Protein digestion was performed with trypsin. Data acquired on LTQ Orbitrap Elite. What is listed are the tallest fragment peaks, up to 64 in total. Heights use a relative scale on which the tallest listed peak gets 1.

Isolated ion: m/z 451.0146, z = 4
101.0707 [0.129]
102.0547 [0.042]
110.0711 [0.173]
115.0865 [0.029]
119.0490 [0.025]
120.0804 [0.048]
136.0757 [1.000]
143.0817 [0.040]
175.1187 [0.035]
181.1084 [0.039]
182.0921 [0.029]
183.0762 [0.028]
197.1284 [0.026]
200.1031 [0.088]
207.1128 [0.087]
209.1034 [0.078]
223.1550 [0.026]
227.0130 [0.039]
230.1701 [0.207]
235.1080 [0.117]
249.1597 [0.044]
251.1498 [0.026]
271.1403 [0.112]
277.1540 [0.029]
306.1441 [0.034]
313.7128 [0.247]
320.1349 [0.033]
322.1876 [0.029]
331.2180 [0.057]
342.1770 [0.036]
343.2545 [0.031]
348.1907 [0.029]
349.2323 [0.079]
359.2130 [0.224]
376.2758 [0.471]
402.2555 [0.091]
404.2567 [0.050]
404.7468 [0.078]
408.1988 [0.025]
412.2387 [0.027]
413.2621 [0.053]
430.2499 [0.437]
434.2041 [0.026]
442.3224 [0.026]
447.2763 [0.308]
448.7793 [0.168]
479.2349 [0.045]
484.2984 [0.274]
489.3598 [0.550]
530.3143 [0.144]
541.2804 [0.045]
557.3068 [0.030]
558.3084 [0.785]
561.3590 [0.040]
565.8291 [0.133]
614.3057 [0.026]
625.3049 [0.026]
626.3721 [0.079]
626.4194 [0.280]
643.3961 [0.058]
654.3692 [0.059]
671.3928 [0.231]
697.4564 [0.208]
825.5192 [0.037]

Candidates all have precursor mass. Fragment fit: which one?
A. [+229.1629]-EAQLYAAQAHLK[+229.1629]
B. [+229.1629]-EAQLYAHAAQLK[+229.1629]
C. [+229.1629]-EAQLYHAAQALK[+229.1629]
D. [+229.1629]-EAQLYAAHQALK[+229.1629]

A, i.e. [+229.1629]-EAQLYAAQAHLK[+229.1629].

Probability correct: 99%
Peak assignments: 101.07: Q immonium, 102.05: E immonium, 110.07: H immonium, 115.09: int. AA-CO, 136.08: Y immonium, 143.08: int. AA, 181.11: int. AH-CO, 200.10: int. AQ, 207.11: int. YA-CO, 209.10: int. AH, 223.16: int. HL-CO, 230.17: tag ion, 235.11: int. YA, 249.16: int. LY-CO, 251.15: int. HL, 271.14: int. AAQ, 277.15: int. LY, 306.14: int. YAA, 313.71: y3++, 322.19: int. AHL, 331.22: a1, 342.18: int. AAQA, 348.19: int. LYA, 349.23: y4++, 359.21: b1, 376.28: y1, 402.26: a2, 404.75: y5-NH3++, 408.20: int. AQAH, 412.24: b2-H2O, 413.26: y5++, 430.25: b2, 434.20: int. YAAQ, 448.78: y6++, 484.30: y7++, 489.36: y2, 530.31: a3, 541.28: b3-NH3, 558.31: b3, 565.83: y8++, 626.42: y3, 643.40: a4, 654.37: b4-NH3, 671.39: b4, 697.46: y4, 825.52: y5